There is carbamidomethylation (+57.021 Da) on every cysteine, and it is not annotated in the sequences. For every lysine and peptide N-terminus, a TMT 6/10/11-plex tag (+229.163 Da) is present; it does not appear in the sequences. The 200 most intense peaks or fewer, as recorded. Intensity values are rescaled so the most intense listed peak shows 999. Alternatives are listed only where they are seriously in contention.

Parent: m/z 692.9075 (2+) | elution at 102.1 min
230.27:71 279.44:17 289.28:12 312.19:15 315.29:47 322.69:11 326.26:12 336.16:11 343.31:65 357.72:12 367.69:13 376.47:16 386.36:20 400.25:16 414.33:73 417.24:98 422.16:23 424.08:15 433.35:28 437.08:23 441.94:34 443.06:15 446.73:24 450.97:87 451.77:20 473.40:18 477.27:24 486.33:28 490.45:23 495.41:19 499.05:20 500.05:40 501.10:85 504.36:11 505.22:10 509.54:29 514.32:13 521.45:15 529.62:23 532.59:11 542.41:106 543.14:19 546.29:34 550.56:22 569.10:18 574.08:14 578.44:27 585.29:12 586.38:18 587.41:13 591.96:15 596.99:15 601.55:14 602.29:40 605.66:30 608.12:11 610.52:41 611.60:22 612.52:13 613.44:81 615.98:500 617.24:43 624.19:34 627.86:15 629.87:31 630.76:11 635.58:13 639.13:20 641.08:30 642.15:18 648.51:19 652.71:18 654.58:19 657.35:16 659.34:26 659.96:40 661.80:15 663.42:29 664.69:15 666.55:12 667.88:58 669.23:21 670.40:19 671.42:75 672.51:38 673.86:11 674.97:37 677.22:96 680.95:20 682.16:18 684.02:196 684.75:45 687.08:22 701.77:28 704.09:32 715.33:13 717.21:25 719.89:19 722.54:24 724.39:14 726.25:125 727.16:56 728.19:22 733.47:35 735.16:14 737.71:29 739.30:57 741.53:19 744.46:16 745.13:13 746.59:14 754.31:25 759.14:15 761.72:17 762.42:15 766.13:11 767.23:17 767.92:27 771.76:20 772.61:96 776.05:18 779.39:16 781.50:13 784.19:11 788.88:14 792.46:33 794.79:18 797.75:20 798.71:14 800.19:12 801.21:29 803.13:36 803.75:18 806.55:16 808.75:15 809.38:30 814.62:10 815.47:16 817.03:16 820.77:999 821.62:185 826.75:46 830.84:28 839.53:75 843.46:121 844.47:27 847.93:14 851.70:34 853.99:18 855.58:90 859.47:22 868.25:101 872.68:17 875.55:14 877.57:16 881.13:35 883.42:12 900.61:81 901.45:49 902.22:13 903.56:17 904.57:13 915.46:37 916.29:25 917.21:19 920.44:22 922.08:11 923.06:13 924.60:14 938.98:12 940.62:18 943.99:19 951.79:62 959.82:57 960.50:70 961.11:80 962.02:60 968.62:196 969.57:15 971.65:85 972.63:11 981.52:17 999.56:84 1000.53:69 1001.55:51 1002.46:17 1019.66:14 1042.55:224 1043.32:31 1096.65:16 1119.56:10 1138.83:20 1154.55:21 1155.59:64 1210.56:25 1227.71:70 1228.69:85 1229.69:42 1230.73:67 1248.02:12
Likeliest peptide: LAQALLEQGGR 99%
Molecular formula: C57[13C]4H106N17[15N]O18
Monoisotopic mass: 1383.8037 Da
Protein match: Ankyrin repeat and LEM domain-containing protein 2 (ANKLE2, Q86XL3)
Protein's organism: Homo sapiens
Measured neutral mass: 1383.800 Da
Order not shown by the fragments: Q8-R11
Annotated peaks: 417.24 [y_4] | 546.29 [y_5] | 659.34 [y_6] | 772.61 [y_7] | 843.46 [y_8] | 971.65 [y_9] | 1042.55 [y_10] | 343.31 [b_1] | 414.33 [b_2] | 542.41 [b_3] | 613.44 [b_4] | 839.53 [b_6] | 968.62 [b_7] | 315.29 [a_1] | 684.02 [parent-H2O^2] | 844.47 [y_8 13C] | 969.57 [b_7 13C] | 972.63 [y_9 13C]

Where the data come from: Biological source: Homo sapiens. enzyme=trypsin. Instrument and fragmentation method: Orbitrap Fusion Lumos, CID. Fragment masses are of low resolution, good to about 0.5 m/z.